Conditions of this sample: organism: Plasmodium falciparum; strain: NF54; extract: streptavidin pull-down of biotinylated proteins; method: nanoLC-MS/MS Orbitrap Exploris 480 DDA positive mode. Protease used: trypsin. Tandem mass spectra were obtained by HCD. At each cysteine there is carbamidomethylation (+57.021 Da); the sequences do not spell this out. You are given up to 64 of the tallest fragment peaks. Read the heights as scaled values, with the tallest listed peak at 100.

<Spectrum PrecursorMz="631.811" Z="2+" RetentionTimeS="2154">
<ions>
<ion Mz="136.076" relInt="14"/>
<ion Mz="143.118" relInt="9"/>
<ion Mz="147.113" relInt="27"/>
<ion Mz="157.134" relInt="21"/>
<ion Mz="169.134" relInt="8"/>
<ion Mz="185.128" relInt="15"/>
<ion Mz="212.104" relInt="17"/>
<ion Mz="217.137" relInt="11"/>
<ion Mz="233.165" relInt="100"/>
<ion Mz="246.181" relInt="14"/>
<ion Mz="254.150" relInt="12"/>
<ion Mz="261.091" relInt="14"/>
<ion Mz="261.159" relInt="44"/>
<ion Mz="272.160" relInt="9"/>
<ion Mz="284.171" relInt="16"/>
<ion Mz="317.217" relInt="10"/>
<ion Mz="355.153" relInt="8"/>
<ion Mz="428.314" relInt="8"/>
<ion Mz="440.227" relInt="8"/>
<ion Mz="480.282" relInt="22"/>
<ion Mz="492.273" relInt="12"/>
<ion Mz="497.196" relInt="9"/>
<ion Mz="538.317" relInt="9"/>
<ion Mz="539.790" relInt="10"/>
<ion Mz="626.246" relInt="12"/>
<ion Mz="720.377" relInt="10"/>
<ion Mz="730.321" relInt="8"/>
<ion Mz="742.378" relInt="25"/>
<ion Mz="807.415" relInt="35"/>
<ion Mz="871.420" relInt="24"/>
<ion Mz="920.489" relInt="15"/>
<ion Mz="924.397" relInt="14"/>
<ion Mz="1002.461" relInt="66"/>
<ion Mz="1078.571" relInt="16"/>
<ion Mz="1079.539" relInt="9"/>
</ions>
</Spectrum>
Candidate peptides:
- FLMEFDYAVK | confident, 99%
Formula: C61H87N11O16S
Calculated mass: 1261.6053 Da
Intensity explained: 55%
Backbone bonds with an ion: 7 of 9
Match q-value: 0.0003
Precursor neutral mass: 1261.607 Da
Stretches of unproven order: F1-L2, F5-D6
Marked peaks:
136.076 imm Y
147.113 y1
233.165 a2
246.181 y2
261.091 int ME
261.159 b2
317.217 y3
480.282 y4
742.378 y6
871.420 y7
1002.461 y8